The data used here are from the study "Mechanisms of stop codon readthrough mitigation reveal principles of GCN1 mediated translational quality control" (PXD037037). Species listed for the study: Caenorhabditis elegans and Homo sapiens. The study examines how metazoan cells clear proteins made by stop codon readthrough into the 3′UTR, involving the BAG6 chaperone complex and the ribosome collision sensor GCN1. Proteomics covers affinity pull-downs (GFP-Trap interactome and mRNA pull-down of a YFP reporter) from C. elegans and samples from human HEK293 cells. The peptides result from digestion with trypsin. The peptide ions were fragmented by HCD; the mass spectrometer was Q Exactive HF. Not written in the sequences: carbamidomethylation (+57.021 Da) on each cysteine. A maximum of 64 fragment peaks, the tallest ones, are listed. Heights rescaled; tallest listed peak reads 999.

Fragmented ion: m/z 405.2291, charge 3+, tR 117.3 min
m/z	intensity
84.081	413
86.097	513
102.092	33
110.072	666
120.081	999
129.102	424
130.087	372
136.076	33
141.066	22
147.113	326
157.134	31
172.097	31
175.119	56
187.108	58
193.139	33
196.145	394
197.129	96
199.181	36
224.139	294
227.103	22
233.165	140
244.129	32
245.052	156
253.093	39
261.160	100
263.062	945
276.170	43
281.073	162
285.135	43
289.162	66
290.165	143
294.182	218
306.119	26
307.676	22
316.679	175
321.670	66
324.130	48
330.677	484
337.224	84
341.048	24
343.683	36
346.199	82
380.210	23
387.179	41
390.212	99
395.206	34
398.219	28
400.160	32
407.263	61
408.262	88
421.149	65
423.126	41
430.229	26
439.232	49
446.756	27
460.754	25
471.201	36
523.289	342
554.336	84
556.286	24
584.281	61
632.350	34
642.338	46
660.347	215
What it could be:
1) QLIAD[Dehydrated]HFLFK | 70%
2) another sequence or form | 30%
Precursor neutral mass: 1212.665 Da
What each peak is: 120.081 immonium F, 110.072 immonium H, 86.097 immonium L/I, 330.677 b6(2+), 129.102 y1-H2O, 84.081 immonium K-NH3, 130.087 y1-NH3, 523.289 b5, 147.113 y1, 224.139 b2-H2O, 294.182 y2, 660.347 b6, 233.165 internal FL-CO, 261.160 internal FL, 408.262 b4-H2O, 554.336 y4, 337.224 b3-H2O, 346.199 y5(2+), 321.670 b6-H2O(2+), 407.263 y3, 642.338 b6-H2O, 285.135 internal HF, 276.170 y2-H2O, 395.206 b7-H2O(2+), 632.350 a6, 398.219 internal HFL, 430.229 y7(2+), 306.119 internal AD[Dehydrated]H, 460.754 b8(2+)